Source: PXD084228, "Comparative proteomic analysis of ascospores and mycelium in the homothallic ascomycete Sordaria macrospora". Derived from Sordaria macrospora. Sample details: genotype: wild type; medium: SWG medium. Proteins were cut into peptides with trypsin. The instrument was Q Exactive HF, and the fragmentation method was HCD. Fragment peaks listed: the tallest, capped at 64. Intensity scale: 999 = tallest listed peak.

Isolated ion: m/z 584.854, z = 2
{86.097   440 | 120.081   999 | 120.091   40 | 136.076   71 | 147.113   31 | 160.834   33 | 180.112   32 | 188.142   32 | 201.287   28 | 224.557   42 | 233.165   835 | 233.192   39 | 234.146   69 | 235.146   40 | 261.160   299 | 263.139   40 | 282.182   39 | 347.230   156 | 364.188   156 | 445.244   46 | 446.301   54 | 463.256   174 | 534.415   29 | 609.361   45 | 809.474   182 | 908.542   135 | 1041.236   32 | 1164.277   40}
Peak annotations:
147.113  y(1) +K
234.146  y(2) +S
347.230  y(3) +L
446.301  y(4) +V
609.361  y(5) +Y
809.474  y(7) +SL
908.542  y(8) +V
261.160  b(2) +FL
233.165  a(2)
235.146  YV-CO internal
263.139  YV internal
364.188  SLY internal
463.256  VSLY internal
86.097  immonium L/I
120.081  immonium F
136.076  immonium Y
Candidate: FLVSLYVLSK
Reliability: confident
Theoretical neutral mass: 1167.6903 Da | From protein: Elongation factor Tu (SMACR_02588, A0A8S8ZRP3) | Protein's organism: Sordaria macrospora | Observed mass: 1167.693 Da